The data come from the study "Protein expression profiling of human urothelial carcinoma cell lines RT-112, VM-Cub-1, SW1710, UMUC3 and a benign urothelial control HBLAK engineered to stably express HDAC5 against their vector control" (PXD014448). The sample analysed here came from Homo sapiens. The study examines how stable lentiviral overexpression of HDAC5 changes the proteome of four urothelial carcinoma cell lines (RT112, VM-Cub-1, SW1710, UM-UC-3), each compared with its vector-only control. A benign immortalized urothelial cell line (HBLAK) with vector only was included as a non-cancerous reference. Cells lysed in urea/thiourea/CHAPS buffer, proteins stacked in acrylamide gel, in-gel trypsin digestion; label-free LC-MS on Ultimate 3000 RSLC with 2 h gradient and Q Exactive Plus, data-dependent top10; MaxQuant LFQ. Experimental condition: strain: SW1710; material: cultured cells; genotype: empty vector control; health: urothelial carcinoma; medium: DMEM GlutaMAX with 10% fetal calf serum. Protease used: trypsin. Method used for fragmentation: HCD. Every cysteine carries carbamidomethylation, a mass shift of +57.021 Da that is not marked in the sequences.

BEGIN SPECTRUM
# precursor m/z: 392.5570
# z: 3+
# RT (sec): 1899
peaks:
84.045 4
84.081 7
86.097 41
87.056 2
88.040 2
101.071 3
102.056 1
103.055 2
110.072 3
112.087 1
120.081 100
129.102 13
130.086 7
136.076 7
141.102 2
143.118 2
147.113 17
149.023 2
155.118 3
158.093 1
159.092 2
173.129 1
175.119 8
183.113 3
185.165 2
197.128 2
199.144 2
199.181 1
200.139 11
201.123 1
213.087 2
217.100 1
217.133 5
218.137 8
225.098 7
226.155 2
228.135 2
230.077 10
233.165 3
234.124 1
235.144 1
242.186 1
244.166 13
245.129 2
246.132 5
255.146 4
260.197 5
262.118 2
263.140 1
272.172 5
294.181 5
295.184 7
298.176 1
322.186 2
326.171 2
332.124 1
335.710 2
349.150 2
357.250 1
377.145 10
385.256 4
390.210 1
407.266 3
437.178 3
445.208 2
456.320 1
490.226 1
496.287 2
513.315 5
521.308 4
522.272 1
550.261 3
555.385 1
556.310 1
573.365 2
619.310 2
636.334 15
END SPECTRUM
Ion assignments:
175.119	y1
272.172	y2
385.256	y3
513.315	y4
225.098	b2
437.178	b4
550.261	b5
158.093	y1-NH3
255.146	y2-NH3
496.287	y4-NH3
326.171	internal PDL
84.045	immonium Q-NH3
86.097	immonium L/I
88.040	immonium D
101.071	immonium Q
110.072	immonium H
112.087	immonium R-NH3
Assignment: SHPDLLQLPR 99%
PTMs: none | Chemical formula: C52H86N16O15 | Monoisotopic mass: 1174.6459 Da | Mass error: +2.8 ppm | Intensity explained: 24% | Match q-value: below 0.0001 | Protein match: Inverted formin-2 (INF2, Q27J81) | Position in protein: 811-820 | Taxon: Homo sapiens | Measured neutral mass: 1174.649 Da | Residues whose order the peaks leave open: S1-H2, P3-D4